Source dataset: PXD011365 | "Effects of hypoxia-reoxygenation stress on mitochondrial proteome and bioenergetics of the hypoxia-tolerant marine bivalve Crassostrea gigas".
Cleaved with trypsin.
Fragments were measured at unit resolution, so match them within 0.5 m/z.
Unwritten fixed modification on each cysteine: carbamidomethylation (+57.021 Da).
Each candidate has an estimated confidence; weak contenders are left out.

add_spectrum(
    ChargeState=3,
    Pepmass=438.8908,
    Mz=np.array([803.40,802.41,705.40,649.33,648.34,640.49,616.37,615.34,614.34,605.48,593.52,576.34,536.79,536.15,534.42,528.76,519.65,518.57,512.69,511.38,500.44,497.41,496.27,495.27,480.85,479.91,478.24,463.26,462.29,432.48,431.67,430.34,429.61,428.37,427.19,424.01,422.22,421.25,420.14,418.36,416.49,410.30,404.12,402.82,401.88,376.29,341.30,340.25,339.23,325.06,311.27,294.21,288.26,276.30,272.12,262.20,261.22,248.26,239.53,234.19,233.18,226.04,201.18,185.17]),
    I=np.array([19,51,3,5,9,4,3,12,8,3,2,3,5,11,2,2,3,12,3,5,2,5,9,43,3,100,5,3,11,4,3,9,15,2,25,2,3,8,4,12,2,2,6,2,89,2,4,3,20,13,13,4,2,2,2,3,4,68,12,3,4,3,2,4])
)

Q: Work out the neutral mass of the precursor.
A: Multiplying (m/z − 1.00728) by 3 gives a neutral mass of 1313.651 Da.

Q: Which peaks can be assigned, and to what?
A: 276.30 y2 +EK, 462.29 y3 +W, 648.34 y4 +W, 705.40 y5 +G, 802.41 y6 +P, 401.88 y6++, 479.91 y7++ +R, 536.15 y8++ +L, 427.19 b7++, 339.23 b3-H2O, 495.27 b4-H2O, 418.36 b7-H2O++, 325.06 y4++ or b6-H2O++, 463.26 y3 isotope, 496.27 b4-H2O isotope, 803.40 y6 isotope

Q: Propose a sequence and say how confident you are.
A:
1. ENLRPGWWEK 0.99

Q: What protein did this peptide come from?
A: AB hydrolase-1 domain-containing protein (A0A8W8KUF1), residues 166 to 175; the same sequence is also encoded elsewhere (other genes: 3).